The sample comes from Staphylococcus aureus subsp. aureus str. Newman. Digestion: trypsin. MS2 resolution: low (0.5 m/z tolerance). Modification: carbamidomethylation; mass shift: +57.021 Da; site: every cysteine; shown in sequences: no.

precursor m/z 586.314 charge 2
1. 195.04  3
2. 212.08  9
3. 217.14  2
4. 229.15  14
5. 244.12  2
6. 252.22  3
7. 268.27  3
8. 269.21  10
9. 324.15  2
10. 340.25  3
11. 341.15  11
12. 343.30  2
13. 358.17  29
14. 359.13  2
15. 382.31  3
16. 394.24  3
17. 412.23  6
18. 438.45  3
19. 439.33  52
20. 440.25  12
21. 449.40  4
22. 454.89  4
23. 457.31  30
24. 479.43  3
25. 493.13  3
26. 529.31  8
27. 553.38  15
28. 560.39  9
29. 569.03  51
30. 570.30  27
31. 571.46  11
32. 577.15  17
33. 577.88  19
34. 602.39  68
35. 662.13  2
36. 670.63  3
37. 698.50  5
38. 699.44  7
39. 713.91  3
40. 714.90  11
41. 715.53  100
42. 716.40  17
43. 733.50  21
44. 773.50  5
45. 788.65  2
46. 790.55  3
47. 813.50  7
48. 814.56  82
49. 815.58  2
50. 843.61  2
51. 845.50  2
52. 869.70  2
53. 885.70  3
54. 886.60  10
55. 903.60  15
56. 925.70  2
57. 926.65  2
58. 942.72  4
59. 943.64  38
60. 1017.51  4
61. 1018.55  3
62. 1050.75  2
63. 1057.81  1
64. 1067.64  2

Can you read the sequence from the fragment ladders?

Taking the precursor at m/z 586.314 with its charge of 2+, we get a neutral mass of 1170.613 Da.

y series (read from the C-terminus; start 19.018, water plus a proton):
y2 269.21: +250.19 = possibly H + L/I, or S + Y (order not shown)
y3 382.31: +113.10 = L/I
y4 439.33: +57.02 = G
y5 602.39: +163.06 = Y
y6 715.53: +113.14 = L/I
y7 814.56: +99.03 = V
y8 943.64: +129.08 = E
From the end of the y ladder to the whole peptide (MH+): 227.98 = possibly D + L/I, or E + V, or M + P, or N + N (order not shown)

Take a proton (1.007) as the start and read the b series from the N-terminus:
b2 229.15: +228.14 = possibly D + L/I, or E + V, or M + P, or N + N (order not shown)
b3 358.17: +129.02 = E
b4 457.31: +99.14 = V
b5 570.30: +112.99 = L/I
b6 733.50: +163.20 = Y
b7 790.55: +57.05 = G
b8 903.60: +113.05 = L/I
b9 1017.51: +113.91 = N
MH+ minus water minus the last b ion: 136.10 = a stretch that the mass alone does not identify

From these steps alone: <gap 228.14>EVLYGLN<gap 136.10>. L = Leu or Ile.

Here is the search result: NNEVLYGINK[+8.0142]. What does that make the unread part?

The gap of 228.14 is NN, calculated 228.086.
The gap of 136.10 is K[+8.0142], calculated 136.109.
Its calculated mass is 1170.612 Da, and the precursor gives 1170.613.

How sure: very high
What each peak is:
y2+ 269.21
y3+ 382.31
y4+ 439.33
y5+ 602.39
y6+ 715.53
y7+ 814.56
y8+ 943.64
y9++ 529.31
b2+ 229.15
b3+ 358.17
b4+ 457.31
b5+ 570.30
b6+ 733.50
b7+ 790.55
b8+ 903.60
b9+ 1017.51
y2-NH3+ 252.22
y6-NH3+ 698.50
y8-H2O+ 925.70
b2-NH3+ 212.08
b3-H2O+ 340.25
b3-NH3+ 341.15
b5-NH3+ 553.38
b7-NH3+ 773.50
parent-H2O++ 577.15
b3+ M+1 359.13
b5+ M+1 571.46
y7+ M+1 815.58
b9+ M+1 1018.55